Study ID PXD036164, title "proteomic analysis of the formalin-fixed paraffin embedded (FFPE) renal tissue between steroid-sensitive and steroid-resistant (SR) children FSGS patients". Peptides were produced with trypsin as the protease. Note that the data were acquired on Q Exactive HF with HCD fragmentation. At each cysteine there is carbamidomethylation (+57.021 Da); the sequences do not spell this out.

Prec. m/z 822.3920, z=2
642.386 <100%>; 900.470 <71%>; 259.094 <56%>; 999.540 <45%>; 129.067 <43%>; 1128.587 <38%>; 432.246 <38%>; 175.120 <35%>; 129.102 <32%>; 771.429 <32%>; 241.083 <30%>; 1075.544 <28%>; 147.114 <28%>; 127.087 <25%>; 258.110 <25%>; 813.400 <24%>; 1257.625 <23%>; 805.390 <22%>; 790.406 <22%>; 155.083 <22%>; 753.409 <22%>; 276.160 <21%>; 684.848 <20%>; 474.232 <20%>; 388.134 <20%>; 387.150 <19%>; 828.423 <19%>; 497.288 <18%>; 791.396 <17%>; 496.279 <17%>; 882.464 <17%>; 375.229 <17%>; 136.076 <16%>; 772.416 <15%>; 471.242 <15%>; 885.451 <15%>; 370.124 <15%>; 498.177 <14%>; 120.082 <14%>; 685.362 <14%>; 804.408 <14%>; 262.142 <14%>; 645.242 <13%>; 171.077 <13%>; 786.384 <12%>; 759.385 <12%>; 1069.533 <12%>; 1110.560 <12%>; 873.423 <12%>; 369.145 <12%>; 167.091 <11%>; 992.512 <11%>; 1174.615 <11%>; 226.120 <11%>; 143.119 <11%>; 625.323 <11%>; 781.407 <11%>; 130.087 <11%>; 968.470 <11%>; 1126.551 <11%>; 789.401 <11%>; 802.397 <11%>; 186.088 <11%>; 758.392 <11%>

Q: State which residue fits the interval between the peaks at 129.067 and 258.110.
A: The gap comes to 129.043. The residue that fits is glutamate (E), residue mass 129.043.

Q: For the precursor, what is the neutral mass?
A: The m/z less the proton mass (1.00728), all multiplied by 2, is 1642.769 Da.

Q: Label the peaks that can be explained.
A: y1 = 147.114, y2 = 276.160, y3 = 375.229, y4 = 432.246, y6 = 642.386, y7 = 771.429, y8 = 900.470, y9 = 999.540, y10 = 1128.587, y11 = 1257.625, b2 = 129.067, b3 = 258.110, b4 = 387.150, b6 = 645.242, y1-H2O = 129.102, y1-NH3 = 130.087, y7-H2O = 753.409, y8-H2O = 882.464, y10-H2O = 1110.560, b4-H2O = 369.145, b5-H2O = 498.177, parent-H2O 2+ = 813.400, internal-EE-H2O = 241.083, internal-EE = 259.094, internal-EEE-H2O = 370.124, internal-EEE = 388.134, internal-PLGVE = 496.279

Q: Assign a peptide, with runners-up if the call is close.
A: GAEEEEVEEPLGVEK, very strong, 99%

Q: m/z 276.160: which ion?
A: m/z 276.160 corresponds to y2, i.e. the last 2 residues (EK), charge 1+.